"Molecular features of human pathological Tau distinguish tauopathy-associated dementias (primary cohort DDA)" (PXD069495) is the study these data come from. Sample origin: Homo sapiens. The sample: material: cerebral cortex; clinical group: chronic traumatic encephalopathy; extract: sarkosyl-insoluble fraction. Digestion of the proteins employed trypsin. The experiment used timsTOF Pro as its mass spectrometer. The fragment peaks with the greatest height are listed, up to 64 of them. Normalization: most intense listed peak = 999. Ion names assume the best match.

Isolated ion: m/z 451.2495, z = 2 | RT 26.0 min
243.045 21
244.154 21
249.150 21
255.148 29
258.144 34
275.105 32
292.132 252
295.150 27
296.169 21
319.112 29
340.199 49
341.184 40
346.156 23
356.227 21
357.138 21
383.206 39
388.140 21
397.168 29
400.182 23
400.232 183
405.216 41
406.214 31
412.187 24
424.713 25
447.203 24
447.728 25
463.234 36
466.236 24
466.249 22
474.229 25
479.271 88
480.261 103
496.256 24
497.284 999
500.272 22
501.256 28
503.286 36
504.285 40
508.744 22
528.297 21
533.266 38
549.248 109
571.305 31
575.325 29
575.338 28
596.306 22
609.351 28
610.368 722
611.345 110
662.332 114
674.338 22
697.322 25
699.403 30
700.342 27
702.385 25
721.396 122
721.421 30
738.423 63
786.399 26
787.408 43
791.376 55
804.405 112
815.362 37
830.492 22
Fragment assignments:
497.284 y4
610.368 y5
292.132 b2
400.232 y3
721.396 y6-17
480.261 y4-17
479.271 y4-18
738.423 y6
405.216 b3
383.206 y3-17
275.105 b2-17
Putative peptide: YQIPPQR (prob. 50%) or another sequence or form (prob. 50%)
Precursor neutral mass: 900.484 Da